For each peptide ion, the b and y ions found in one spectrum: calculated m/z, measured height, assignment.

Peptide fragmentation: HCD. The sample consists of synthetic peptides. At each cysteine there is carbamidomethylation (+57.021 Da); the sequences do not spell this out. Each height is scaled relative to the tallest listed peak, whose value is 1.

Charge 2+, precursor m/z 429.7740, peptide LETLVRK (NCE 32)
-----
> MZ:147.113 h:0.090 annotation:y(1)
> MZ:243.134 h:0.310 annotation:b(2)
> MZ:258.187 h:0.020 annotation:y(4)++
> MZ:303.214 h:0.050 annotation:y(2)
> MZ:308.711 h:0.080 annotation:y(5)++
> MZ:344.182 h:0.050 annotation:b(3)
> MZ:373.232 h:0.050 annotation:y(6)++
> MZ:402.282 h:0.160 annotation:y(3)
> MZ:515.366 h:0.180 annotation:y(4)
> MZ:616.414 h:1.000 annotation:y(5)
> MZ:712.435 h:0.010 annotation:b(6)
> MZ:745.457 h:0.350 annotation:y(6)
-----

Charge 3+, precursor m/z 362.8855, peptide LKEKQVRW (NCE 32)
-----
> MZ:205.097 h:0.220 annotation:y(1)
> MZ:358.714 h:0.120 annotation:y(5)++
> MZ:361.198 h:0.460 annotation:y(2)
> MZ:460.267 h:0.990 annotation:y(3)
> MZ:487.283 h:0.680 annotation:y(7)++
> MZ:588.325 h:1.000 annotation:y(4)
> MZ:716.420 h:0.850 annotation:y(5)
> MZ:845.463 h:0.940 annotation:y(6)
-----

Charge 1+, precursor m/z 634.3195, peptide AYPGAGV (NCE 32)
-----
> MZ:118.086 h:0.010 annotation:y(1)
> MZ:175.108 h:0.030 annotation:y(2)
> MZ:235.108 h:0.020 annotation:b(2)
> MZ:246.145 h:0.050 annotation:y(3)
> MZ:303.166 h:0.060 annotation:y(4)
> MZ:389.182 h:0.010 annotation:b(4)
> MZ:400.219 h:1.000 annotation:y(5)
> MZ:460.219 h:0.020 annotation:b(5)
> MZ:563.282 h:0.020 annotation:y(6)
-----

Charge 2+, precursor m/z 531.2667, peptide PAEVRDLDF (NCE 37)
-----
> MZ:166.086 h:0.290 annotation:y(1)
> MZ:169.097 h:0.340 annotation:b(2)
> MZ:277.158 h:0.010 annotation:b(5)++
> MZ:281.113 h:0.080 annotation:y(2)
> MZ:298.140 h:0.120 annotation:b(3)
> MZ:334.672 h:0.150 annotation:b(6)++
> MZ:391.214 h:0.010 annotation:b(7)++
> MZ:397.208 h:0.020 annotation:b(4)
> MZ:448.727 h:0.100 annotation:b(8)++
> MZ:553.309 h:0.030 annotation:b(5)
> MZ:665.325 h:0.100 annotation:y(5)
> MZ:668.336 h:0.150 annotation:b(6)
> MZ:764.394 h:0.450 annotation:y(6)
> MZ:781.420 h:0.050 annotation:b(7)
> MZ:893.436 h:0.520 annotation:y(7)
> MZ:896.447 h:0.190 annotation:b(8)
> MZ:964.473 h:1.000 annotation:y(8)
-----

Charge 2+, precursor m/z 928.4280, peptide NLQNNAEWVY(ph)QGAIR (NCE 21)
-----
> MZ:175.119 h:0.180 annotation:y(1)
> MZ:228.134 h:0.100 annotation:b(2)
> MZ:288.203 h:0.100 annotation:y(2)
> MZ:356.193 h:0.240 annotation:b(3)
> MZ:359.240 h:0.030 annotation:y(3)
> MZ:416.262 h:0.230 annotation:y(4)
> MZ:470.236 h:0.150 annotation:b(4)
> MZ:544.320 h:0.270 annotation:y(5)
> MZ:584.279 h:0.150 annotation:b(5)
> MZ:655.316 h:0.260 annotation:b(6)
> MZ:750.835 h:0.090 annotation:y(12)++
> MZ:784.358 h:0.330 annotation:b(7)
> MZ:787.350 h:1.000 annotation:y(6)
> MZ:814.865 h:0.790 annotation:y(13)++
> MZ:871.406 h:0.150 annotation:y(14)++
> MZ:886.418 h:0.580 annotation:y(7)
> MZ:970.438 h:0.180 annotation:b(8)
> MZ:1069.506 h:0.280 annotation:b(9)
> MZ:1072.498 h:0.970 annotation:y(8)
> MZ:1201.540 h:0.450 annotation:y(9)
> MZ:1272.577 h:0.330 annotation:y(10)
> MZ:1312.536 h:0.050 annotation:b(10)
> MZ:1386.620 h:0.220 annotation:y(11)
> MZ:1440.594 h:0.050 annotation:b(11)
> MZ:1500.663 h:0.420 annotation:y(12)
> MZ:1568.653 h:0.030 annotation:b(13)
> MZ:1681.737 h:0.080 annotation:b(14)
-----

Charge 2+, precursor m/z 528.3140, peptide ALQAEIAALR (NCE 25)
-----
> MZ:175.119 h:0.070 annotation:y(1)
> MZ:185.128 h:0.380 annotation:b(2)
> MZ:288.203 h:0.100 annotation:y(2)
> MZ:313.187 h:0.410 annotation:b(3)
> MZ:359.240 h:0.260 annotation:y(3)
> MZ:384.224 h:0.170 annotation:b(4)
> MZ:430.277 h:0.490 annotation:y(4)
> MZ:436.253 h:0.570 annotation:y(8)++
> MZ:492.795 h:0.090 annotation:y(9)++
> MZ:513.267 h:0.120 annotation:b(5)
> MZ:543.361 h:0.390 annotation:y(5)
> MZ:626.351 h:0.060 annotation:b(6)
> MZ:672.404 h:0.450 annotation:y(6)
> MZ:697.388 h:0.040 annotation:b(7)
> MZ:743.441 h:1.000 annotation:y(7)
> MZ:768.425 h:0.020 annotation:b(8)
> MZ:871.500 h:0.430 annotation:y(8)
-----

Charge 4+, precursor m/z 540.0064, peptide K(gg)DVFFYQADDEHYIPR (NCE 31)
-----
> MZ:175.119 h:0.060 annotation:y(1)
> MZ:272.172 h:0.490 annotation:y(2)
> MZ:343.193 h:0.180 annotation:y(5)++
> MZ:358.172 h:0.170 annotation:b(2)
> MZ:376.192 h:0.040 annotation:b(5)++
> MZ:385.256 h:0.210 annotation:y(3)
> MZ:407.714 h:0.080 annotation:y(6)++
> MZ:457.241 h:0.320 annotation:b(3)
> MZ:465.227 h:0.130 annotation:y(7)++
> MZ:469.549 h:0.040 annotation:y(11)+++
> MZ:522.741 h:0.270 annotation:y(8)++
> MZ:548.319 h:0.340 annotation:y(4)
> MZ:558.259 h:1.000 annotation:y(9)++
> MZ:604.309 h:0.580 annotation:b(4)
> MZ:614.785 h:0.220 annotation:b(9)++
> MZ:622.289 h:0.340 annotation:y(10)++
> MZ:685.378 h:0.180 annotation:y(5)
> MZ:703.820 h:0.360 annotation:y(11)++
> MZ:751.377 h:0.700 annotation:b(5)
> MZ:777.355 h:0.110 annotation:y(12)++
> MZ:814.421 h:0.090 annotation:y(6)
> MZ:914.441 h:0.090 annotation:b(6)
> MZ:929.448 h:0.080 annotation:y(7)
> MZ:1044.474 h:0.110 annotation:y(8)
> MZ:1115.512 h:0.150 annotation:y(9)
> MZ:1243.570 h:0.020 annotation:y(10)
-----

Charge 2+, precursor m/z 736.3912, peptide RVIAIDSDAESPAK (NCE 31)
-----
> MZ:147.113 h:0.270 annotation:y(1)
> MZ:218.150 h:0.090 annotation:y(2)
> MZ:256.177 h:0.020 annotation:b(2)
> MZ:315.203 h:1.000 annotation:y(3)
> MZ:369.261 h:0.020 annotation:b(3)
> MZ:402.235 h:0.500 annotation:y(4)
> MZ:435.738 h:0.010 annotation:b(8)++
> MZ:440.298 h:0.050 annotation:b(4)
> MZ:471.256 h:0.080 annotation:b(9)++
> MZ:531.277 h:0.060 annotation:y(5)
> MZ:535.777 h:0.020 annotation:b(10)++
> MZ:553.382 h:0.120 annotation:b(5)
> MZ:602.314 h:0.220 annotation:y(6)
> MZ:668.409 h:0.400 annotation:b(6)
> MZ:755.441 h:0.050 annotation:b(7)
> MZ:804.373 h:0.220 annotation:y(8)
> MZ:870.468 h:0.460 annotation:b(8)
> MZ:919.400 h:0.060 annotation:y(9)
> MZ:941.505 h:0.170 annotation:b(9)
> MZ:1032.484 h:0.020 annotation:y(10)
> MZ:1070.548 h:0.590 annotation:b(10)
> MZ:1103.521 h:0.020 annotation:y(11)
> MZ:1157.580 h:0.730 annotation:b(11)
> MZ:1315.674 h:0.030 annotation:y(13)
> MZ:1325.670 h:0.190 annotation:b(13)
-----

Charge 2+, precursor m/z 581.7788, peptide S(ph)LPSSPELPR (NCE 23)
-----
> MZ:175.119 h:0.010 annotation:y(1)
> MZ:272.172 h:0.040 annotation:y(2)
> MZ:281.090 h:0.030 annotation:b(2)
> MZ:378.142 h:0.010 annotation:b(3)
> MZ:441.738 h:1.000 annotation:y(8)++
> MZ:611.351 h:0.150 annotation:y(5)
> MZ:698.383 h:0.040 annotation:y(6)
> MZ:785.415 h:0.050 annotation:y(7)
> MZ:882.468 h:0.140 annotation:y(8)
-----

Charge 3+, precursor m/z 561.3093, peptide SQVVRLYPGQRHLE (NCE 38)
-----
> MZ:148.060 h:0.140 annotation:y(1)
> MZ:216.098 h:0.660 annotation:b(2)
> MZ:261.145 h:0.120 annotation:y(2)
> MZ:277.656 h:0.010 annotation:y(4)++
> MZ:285.672 h:0.190 annotation:b(5)++
> MZ:315.166 h:0.090 annotation:b(3)
> MZ:342.214 h:0.020 annotation:b(6)++
> MZ:370.196 h:0.010 annotation:y(6)++
> MZ:398.203 h:0.120 annotation:y(3)
> MZ:414.235 h:0.020 annotation:b(4)
> MZ:418.722 h:0.300 annotation:y(7)++
> MZ:500.254 h:0.030 annotation:y(8)++
> MZ:554.305 h:0.090 annotation:y(4)
> MZ:570.336 h:0.340 annotation:b(5)
> MZ:634.847 h:0.130 annotation:y(10)++
> MZ:642.862 h:0.300 annotation:b(11)++
> MZ:682.363 h:0.070 annotation:y(5)
> MZ:683.420 h:0.280 annotation:b(6)
> MZ:684.381 h:0.410 annotation:y(11)++
> MZ:711.392 h:0.160 annotation:b(12)++
> MZ:733.915 h:1.000 annotation:y(12)++
> MZ:739.385 h:0.270 annotation:y(6)
> MZ:797.944 h:0.070 annotation:y(13)++
> MZ:836.437 h:0.720 annotation:y(7)
> MZ:846.483 h:0.150 annotation:b(7)
> MZ:999.501 h:0.050 annotation:y(8)
> MZ:1112.585 h:0.050 annotation:y(9)
> MZ:1128.616 h:0.010 annotation:b(10)
-----